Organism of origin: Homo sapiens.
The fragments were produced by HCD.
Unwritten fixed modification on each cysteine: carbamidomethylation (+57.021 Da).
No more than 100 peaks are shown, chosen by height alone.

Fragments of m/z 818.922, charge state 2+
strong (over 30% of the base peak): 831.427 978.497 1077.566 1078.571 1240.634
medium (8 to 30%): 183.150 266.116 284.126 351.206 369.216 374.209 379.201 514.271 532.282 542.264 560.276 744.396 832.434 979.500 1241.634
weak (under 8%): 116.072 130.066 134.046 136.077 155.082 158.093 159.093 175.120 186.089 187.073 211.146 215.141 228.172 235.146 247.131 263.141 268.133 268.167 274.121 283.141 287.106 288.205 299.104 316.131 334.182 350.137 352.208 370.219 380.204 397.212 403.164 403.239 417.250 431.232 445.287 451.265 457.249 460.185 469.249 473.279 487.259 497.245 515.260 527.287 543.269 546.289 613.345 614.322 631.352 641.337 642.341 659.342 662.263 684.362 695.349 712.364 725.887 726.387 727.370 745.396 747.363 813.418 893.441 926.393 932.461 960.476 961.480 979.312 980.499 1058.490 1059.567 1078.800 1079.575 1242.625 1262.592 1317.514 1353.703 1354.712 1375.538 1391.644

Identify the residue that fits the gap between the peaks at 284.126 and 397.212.
A residue mass of 113.084, that of leucine or isoleucine (L/I), matches the observed gap of 113.086.

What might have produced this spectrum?
EGPLYVFSPTEELR
Est. probability: 99%

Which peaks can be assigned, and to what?
136.077 is imm. Y | 155.082 is internal GP | 158.093 is y1-NH3 | 175.120 is y1 | 183.150 is internal PL-CO | 187.073 is b2 | 211.146 is internal PL | 235.146 is internal YV-CO | 263.141 is internal YV | 266.116 is b3-H2O | 268.167 is internal GPL | 284.126 is b3 | 288.205 is y2 | 369.216 is a4 | 370.219 is a4 iso1 | 374.209 is internal PLY | 379.201 is b4-H2O | 380.204 is b4-H2O iso1 | 397.212 is b4 | 417.250 is y3 | 431.232 is internal GPLY | 473.279 is internal PLYV | 497.245 is internal YVFS | 532.282 is a5 | 542.264 is b5-H2O | 543.269 is b5-H2O iso1 | 546.289 is y4 | 560.276 is b5 | 631.352 is a6 | 641.337 is b6-H2O | 642.341 is b6-H2O iso1 | 659.342 is b6 | 725.887 is y12^2+ | 726.387 is y12^2+ iso1 | 727.370 is y6-NH3 | 744.396 is y6 | 745.396 is y6 iso1 | 813.418 is y7-H2O | 831.427 is y7 | 832.434 is y7 iso1 | 893.441 is b8 | 960.476 is y8-H2O | 961.480 is y8-H2O iso1 | 978.497 is y8 | 979.500 is y8 iso1 | 980.499 is y8 iso2 | 1059.567 is y9-H2O | 1077.566 is y9 | 1078.571 is y9 iso1 | 1079.575 is y9 iso2 | 1240.634 is y10 | 1241.634 is y10 iso1 | 1353.703 is y11 | 1354.712 is y11 iso1

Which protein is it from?
Tyrosine-protein kinase BTK (BTK, Q06187), residues 108 to 121.

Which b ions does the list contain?
b2, b3, b4, b5, b6 and b8.

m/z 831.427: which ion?
The m/z 831.427 peak is y7, meaning the last 7 residues (SPTEELR), charge 1+.